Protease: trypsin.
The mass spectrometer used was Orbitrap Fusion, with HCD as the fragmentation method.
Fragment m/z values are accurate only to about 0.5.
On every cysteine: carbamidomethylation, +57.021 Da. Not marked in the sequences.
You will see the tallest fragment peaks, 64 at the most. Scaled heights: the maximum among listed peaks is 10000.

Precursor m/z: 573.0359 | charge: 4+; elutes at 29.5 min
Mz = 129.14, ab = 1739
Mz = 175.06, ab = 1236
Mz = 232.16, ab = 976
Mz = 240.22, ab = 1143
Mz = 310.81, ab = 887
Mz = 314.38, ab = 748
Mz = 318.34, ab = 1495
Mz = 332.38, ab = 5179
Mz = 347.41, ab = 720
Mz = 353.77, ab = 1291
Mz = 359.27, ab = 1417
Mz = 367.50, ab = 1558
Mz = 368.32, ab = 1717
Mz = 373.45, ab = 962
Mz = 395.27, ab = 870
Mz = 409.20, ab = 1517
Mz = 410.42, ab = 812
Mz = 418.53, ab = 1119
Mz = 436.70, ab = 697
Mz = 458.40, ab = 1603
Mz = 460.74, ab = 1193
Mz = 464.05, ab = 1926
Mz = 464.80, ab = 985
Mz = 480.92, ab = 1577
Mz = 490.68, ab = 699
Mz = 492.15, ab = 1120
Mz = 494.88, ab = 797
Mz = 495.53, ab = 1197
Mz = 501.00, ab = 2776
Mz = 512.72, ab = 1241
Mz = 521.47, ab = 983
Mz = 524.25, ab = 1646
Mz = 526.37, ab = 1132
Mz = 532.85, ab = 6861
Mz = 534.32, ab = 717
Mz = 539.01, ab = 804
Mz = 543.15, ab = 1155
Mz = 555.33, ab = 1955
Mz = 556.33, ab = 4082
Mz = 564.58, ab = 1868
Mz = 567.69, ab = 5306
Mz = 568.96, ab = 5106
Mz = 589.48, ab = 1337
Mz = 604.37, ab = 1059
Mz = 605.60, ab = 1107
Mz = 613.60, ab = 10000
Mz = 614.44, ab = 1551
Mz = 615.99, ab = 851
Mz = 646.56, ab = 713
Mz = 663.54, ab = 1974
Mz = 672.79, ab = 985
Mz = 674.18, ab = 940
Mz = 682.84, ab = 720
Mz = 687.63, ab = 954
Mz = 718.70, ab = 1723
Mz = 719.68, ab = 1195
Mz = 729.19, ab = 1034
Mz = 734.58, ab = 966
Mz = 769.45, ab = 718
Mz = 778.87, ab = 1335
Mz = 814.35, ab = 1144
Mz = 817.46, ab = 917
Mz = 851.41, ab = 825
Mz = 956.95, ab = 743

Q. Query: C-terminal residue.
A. Arginine, i.e. R.

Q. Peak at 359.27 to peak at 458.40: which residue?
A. The observed gap, 99.13, agrees with the residue mass of valine (V), 99.07.

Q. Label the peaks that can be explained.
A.
y1: 175.06
y3: 359.27
y4: 458.40
y5: 589.48
y6: 718.70
y8++: 464.05
y9++: 521.47
y11++: 613.60
y15++: 814.35
b5: 526.37
b6: 663.54
b6++: 332.38
b7: 734.58
b8++: 418.53
b10++: 532.85
b16+++: 567.69
y14-H2O++: 769.45
b3-NH3: 240.22
b6-NH3: 646.56
b8-H2O: 817.46
b18-H2O++: 956.95
b4-H2O or y7++: 395.27
precursor-H2O++++: 568.96

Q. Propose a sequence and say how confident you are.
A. AANRIHATNDPSDHAEMVAIR, almost certain, 99%

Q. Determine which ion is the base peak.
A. m/z 613.60 is identified as y11++, representing the last 11 residues (PSDHAEMVAIR), charge 2+.

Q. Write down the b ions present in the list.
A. b5, b6, b7, b8, b10 and b16.

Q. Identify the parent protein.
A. Nucleoside deaminase (KEC54_17360, A0AAX3W9W5), residues 40 to 60 (shared; other genes: 2).